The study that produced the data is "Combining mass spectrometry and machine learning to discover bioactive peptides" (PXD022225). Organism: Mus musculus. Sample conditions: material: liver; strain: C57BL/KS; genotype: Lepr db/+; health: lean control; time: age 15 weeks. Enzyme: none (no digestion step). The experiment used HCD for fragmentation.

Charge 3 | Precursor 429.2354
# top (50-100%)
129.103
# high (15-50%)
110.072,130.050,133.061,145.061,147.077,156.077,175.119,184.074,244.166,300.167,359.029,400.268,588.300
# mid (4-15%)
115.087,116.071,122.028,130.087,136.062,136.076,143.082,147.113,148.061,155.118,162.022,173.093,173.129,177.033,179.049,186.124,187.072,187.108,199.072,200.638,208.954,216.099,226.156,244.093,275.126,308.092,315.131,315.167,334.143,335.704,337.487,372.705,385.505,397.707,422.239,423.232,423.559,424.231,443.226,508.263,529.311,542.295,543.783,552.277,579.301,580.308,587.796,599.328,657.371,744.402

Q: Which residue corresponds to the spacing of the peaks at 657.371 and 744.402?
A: The peaks are 87.031 apart, matching serine (S) with residue mass 87.032.

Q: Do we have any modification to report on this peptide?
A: Nope.

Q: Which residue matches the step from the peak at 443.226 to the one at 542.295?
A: The peaks are 99.069 apart, matching valine (V) with residue mass 99.068.

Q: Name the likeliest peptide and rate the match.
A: KAAGDVSQEPKR 99%

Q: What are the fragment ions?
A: 400.268 (y3) | 175.119 (y1) | 744.402 (y6) | 423.559 (prec-NH3³⁺) | 543.783 (y10²⁺) | 529.311 (y4) | 579.301 (y11²⁺) | 200.638 (y3²⁺) | 443.226 (b5) | 657.371 (y5) | 315.167 (b7²⁺) | 372.705 (y6²⁺) | 422.239 (y7²⁺) | 542.295 (b6) | 423.232 (prec-H2O³⁺) | 508.263 (y9²⁺)

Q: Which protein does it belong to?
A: High mobility group nucleosome-binding domain-containing protein 5 (Hmgn5, Q9JL35), residues 5 to 16.

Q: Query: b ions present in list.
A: b5, b6 and b7.